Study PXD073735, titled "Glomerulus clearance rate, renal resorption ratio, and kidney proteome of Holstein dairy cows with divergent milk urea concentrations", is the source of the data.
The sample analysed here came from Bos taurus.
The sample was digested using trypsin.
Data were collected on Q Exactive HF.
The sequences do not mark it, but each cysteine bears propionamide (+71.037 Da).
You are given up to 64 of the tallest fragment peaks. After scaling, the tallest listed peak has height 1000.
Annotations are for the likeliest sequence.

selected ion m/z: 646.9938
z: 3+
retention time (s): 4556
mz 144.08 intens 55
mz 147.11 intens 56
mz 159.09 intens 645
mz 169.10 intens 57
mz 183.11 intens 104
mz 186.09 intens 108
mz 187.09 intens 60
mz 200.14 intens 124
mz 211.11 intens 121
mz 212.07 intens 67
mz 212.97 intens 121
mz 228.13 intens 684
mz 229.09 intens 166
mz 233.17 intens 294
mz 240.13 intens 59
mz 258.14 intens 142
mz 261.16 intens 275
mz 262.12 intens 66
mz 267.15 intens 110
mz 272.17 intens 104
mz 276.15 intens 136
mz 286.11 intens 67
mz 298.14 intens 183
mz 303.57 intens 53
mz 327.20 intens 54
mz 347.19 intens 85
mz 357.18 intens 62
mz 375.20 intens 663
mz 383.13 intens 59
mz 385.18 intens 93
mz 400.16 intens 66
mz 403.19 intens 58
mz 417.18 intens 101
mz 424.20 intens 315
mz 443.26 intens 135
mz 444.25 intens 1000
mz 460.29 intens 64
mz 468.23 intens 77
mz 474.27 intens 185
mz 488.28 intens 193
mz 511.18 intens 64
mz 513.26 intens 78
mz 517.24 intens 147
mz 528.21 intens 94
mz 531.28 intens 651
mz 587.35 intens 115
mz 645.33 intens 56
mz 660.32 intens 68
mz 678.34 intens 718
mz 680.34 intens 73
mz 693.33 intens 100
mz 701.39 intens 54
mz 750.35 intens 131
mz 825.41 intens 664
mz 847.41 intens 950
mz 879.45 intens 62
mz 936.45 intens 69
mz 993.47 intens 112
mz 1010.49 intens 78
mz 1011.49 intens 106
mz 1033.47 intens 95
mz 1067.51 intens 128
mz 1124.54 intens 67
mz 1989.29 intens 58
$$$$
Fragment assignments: y1 = 147.11; PA internal = 169.10; GQ internal = 186.09; a2 = 200.14; b2-NH3 = 211.11; b2 = 228.13; NN internal = 229.09; FL-CO internal = 233.17; y2-H2O = 258.14; FL internal = 261.16; NF internal = 262.12; y2 = 276.15; NNG internal = 286.11; PAE internal = 298.14; LVN internal = 327.20; y3 = 347.19; b3 = 375.20; y4 = 444.25; a4 = 460.29; y8-H2O++ = 468.23; NFLV internal = 474.27; b4 = 488.28; y5-H2O = 513.26; y5 = 531.28; b5 = 587.35; y6 = 678.34; b6 = 701.39; y7 = 825.41; y8-NH3 = 936.45; y9-NH3 = 993.47; y9 = 1010.49; y10 = 1067.51; y11 = 1124.54
Possible identities:
1. INFLVNNGGGQFFSPAEK: 99%
Modifications: none
Chemical formula: C89H131N23O26
Backbone bonds with an ion: 15 of 17
Protein: Peroxisomal trans-2-enoyl-CoA reductase (PECR, A0AAA9TJG9)
Species: Bos taurus
Precursor neutral mass: 1937.960 Da